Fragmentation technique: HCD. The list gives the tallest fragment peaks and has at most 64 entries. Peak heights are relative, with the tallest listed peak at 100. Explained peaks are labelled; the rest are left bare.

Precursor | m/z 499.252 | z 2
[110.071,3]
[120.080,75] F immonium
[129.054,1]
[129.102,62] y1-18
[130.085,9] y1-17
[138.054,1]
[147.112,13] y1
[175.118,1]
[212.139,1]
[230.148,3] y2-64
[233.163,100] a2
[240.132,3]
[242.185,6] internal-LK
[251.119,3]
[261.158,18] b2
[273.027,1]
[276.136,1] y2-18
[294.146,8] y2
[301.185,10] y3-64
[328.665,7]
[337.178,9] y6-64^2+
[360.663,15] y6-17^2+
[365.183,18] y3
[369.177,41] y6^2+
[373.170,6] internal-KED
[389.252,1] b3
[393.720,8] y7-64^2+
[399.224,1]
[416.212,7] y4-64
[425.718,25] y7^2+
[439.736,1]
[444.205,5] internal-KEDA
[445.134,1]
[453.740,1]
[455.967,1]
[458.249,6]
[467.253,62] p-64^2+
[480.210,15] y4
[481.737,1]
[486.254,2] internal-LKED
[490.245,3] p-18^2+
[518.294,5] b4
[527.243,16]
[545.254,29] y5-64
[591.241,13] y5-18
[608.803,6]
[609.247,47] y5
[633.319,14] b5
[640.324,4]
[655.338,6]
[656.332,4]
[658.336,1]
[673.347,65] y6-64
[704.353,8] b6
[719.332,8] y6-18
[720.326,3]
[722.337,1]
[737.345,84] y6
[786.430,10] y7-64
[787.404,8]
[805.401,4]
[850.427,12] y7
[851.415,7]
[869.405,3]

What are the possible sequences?
FLKEDAM[Oxidation]K
Conf.: 0.99
Other contenders: n/a

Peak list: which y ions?
y1, y2, y3, y4, y5, y6 and y7.

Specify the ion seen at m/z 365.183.
It is y3 at m/z 365.183: the last 3 residues (AMK), charge 1+.